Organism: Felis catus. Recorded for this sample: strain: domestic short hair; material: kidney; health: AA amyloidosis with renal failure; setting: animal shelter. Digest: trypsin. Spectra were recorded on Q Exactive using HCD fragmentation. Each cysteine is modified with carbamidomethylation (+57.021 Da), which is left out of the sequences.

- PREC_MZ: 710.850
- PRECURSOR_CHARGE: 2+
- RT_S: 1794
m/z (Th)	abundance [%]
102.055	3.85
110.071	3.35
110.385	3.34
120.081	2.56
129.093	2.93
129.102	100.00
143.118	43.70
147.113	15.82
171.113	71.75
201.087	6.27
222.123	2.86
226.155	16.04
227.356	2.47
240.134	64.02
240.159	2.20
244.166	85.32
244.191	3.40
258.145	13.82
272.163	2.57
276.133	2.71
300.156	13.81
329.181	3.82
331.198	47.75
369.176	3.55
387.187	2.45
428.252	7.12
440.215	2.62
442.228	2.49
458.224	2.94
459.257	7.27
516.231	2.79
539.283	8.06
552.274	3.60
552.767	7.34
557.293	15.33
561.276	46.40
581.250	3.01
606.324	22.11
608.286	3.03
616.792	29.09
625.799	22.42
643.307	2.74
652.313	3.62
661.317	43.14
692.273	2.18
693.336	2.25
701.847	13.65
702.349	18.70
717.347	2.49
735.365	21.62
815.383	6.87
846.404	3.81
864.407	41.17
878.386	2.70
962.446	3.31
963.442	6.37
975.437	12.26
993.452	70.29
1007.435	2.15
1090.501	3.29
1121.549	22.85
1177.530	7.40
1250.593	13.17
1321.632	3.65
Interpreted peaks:
y(1): 147.113
y(2): 244.166
y(3): 331.198
y(4): 459.257
y(5): 606.324
y(6): 735.365
y(7): 864.407
y(8): 993.452
y(9): 1121.549
y(9)++: 561.276
y(10): 1250.593
y(10)++: 625.799
y(11): 1321.632
y(11)++: 661.317
b(2): 171.113
b(3): 300.156
b(4): 428.252
b(5): 557.293
b(7): 815.383
b(8): 962.446
b(9): 1090.501
b(10): 1177.530
y(1)-H2O: 129.102
y(2)-H2O: 226.155
y(4)-NH3: 442.228
y(7)-H2O: 846.404
y(8)-H2O: 975.437
y(9)-H2O++: 552.274
y(9)-NH3++: 552.767
y(10)-H2O++: 616.792
y(11)-H2O++: 652.313
b(5)-H2O: 539.283
a(2): 143.118
a(3): 272.163
p-H2O++: 701.847
int AE: 201.087
int EK-H2O: 240.134
int EK: 258.145
int FQ: 276.133
int AEK: 329.181
int EKE-H2O: 369.176
int EKE: 387.187
int AEKE: 458.224
int EKEE: 516.231
E immonium: 102.055
F immonium: 120.081
p-H2O++ 13C: 702.349
Best match: VAEKEEEFQSPK, 99%
Mods: none
Molecular formula: C62H97N15O23
Explained intensity: 95%
Bond coverage: 11 of 11
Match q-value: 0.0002
From protein: Inter-alpha-trypsin inhibitor heavy chain 4 (ITIH4, A0ABI7XZM6)
Organism: Felis catus
Neutral mass: 1419.685 Da